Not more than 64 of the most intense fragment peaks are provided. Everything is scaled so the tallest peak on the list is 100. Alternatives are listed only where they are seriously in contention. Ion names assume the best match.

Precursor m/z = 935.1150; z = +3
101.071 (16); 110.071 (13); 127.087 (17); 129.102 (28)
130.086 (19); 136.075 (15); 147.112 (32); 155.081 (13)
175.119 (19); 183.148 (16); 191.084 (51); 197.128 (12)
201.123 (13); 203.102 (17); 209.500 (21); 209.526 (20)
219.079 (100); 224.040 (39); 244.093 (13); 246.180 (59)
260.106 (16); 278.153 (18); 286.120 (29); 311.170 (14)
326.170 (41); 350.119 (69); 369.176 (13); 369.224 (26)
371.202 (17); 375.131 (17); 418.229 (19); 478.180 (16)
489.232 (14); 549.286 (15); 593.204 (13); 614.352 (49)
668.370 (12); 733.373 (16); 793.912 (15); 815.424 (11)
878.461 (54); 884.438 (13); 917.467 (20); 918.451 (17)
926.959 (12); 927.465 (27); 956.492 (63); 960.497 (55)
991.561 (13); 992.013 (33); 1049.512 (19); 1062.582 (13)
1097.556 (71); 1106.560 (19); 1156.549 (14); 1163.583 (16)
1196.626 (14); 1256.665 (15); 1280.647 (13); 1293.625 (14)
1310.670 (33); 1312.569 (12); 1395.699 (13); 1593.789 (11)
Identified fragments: 219.079 (b2) | 1097.556 (y11) | 350.119 (b3) | 956.492 (y18++) | 246.180 (y2) | 960.497 (y10) | 191.084 (a2) | 614.352 (y6) | 326.170 (int PID) | 992.013 (y19++) | 1310.670 (y13) | 147.112 (y1) | 286.120 (b3-CH4SO) | 129.102 (y1-H2O) | 1049.512 (y20++) | 418.229 (y4) | 130.086 (y1-NH3) | 375.131 (int MQD) | 478.180 (b4) | 1163.583 (y22++) | 101.071 (immonium Q) | 260.106 (int MQ) | 549.286 (y11++) | 793.912 (y15++) | 136.075 (immonium Y) | 1293.625 (y13-NH3) | 489.232 (int PIDY) | 1196.626 (y12) | 593.204 (b5) | 110.071 (immonium H) | 369.176 (int PVGD) | 244.093 (int QD) | 155.081 (b2-CH4SO) | 197.128 (int PV)
Hits:
1) M[Oxidation]AMQDLDAPIDYINVHGTSTPVGDVK (0.95)
Modifications: oxidation on M1
Calculated mass: 2802.3204 Da
Explained intensity: 65%
Cleavages seen: 16 of 25
Observed mass: 2802.323 Da
Order taken from the database: M1-A2, P9-D11, Y12-I13, G17-T20, P21-V22, G23-D24

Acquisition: Proteolytic enzyme: trypsin. The mass spectrometer was Q Exactive HF.